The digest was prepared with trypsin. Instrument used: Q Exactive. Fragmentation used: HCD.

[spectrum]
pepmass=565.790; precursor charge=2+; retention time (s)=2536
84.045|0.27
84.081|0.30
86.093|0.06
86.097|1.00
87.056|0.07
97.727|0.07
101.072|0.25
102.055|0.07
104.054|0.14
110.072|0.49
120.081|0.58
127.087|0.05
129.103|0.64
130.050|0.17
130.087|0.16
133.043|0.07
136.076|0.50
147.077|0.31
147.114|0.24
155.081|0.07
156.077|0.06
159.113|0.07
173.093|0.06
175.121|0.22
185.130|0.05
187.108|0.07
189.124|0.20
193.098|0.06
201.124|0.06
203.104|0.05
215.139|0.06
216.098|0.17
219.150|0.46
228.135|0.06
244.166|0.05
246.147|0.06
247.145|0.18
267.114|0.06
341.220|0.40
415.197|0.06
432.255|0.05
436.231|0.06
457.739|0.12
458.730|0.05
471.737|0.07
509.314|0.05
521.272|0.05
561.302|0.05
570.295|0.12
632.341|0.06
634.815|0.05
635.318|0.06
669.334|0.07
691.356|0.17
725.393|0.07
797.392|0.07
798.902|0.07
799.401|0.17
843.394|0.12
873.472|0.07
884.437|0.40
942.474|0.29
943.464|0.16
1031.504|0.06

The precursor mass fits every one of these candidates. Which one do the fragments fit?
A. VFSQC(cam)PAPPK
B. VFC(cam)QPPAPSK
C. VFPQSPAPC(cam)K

A

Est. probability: 0.99
Assigned peaks: {"y1": 147.11, "y2": 244.17, "y3": 341.22, "y5": 509.31, "y6": 669.33, "y7": 797.39, "y8": 884.44, "y9": 1031.50, "b2": 247.15, "y1-H2O": 129.10, "y1-NH3": 130.09, "a2": 219.15, "imm(Q-NH3)": 84.05, "imm(K-NH3)": 84.08, "imm(Q)": 101.07, "imm(F)": 120.08, "imm(C(cam))": 133.04}